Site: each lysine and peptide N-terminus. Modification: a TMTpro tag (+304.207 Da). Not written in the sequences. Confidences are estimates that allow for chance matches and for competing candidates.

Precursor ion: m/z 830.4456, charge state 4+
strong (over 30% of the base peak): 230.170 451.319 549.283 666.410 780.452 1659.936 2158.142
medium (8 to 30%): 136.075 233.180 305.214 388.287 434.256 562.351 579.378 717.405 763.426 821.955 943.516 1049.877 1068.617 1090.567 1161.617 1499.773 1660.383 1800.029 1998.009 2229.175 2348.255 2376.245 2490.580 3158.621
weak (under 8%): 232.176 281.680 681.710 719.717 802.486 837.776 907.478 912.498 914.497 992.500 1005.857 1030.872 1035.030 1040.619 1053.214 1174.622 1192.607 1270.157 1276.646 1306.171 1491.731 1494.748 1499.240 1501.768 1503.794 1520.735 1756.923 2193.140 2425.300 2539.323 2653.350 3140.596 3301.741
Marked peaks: immonium Y (136.075), y_2-17^2 (281.680), intact tag (305.214), b_1 (434.256), y_1 (451.319), b_2 (549.283), y_2-17 (562.351), y_2 (579.378), y_3 (666.410), b_10^3 (681.710), y_4-17 (763.426), y_4 (780.452), y_5 (943.516), a_4 (1040.619), b_4 (1068.617), y_7 (1161.617), b_14^2 (1270.157), y_8 (1276.646), b_8 (1800.029), b_11 (2158.142), b_12 (2229.175), a_13 (2348.255), b_13 (2376.245), b_14 (2539.323), b_15 (2653.350)
Suggested sequence: EDSKPSKDNEDAFYNSQK - almost certain
Chemical formula: C120[13C]28H232N28[15N]8O48
Precursor mass error: +0.3 ppm
Explained intensity: 53%
Cleavages seen: 12 of 17
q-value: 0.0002
Source protein: TBC1 domain family member 4 (Tbc1d4, Q8BYJ6)
Residues: 184-201
Protein's organism: Mus musculus
Residues whose order the peaks leave open: S3-K4, P5-D8, N9-E10

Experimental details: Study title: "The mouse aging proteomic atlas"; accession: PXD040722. Sample organism: Mus musculus. Experimental condition: strain: C57BL/6J; genotype: wild type; mixed in run: ages 6, 15, 24 and 30 months. The protease used was trypsin. Measured on Orbitrap Fusion Lumos.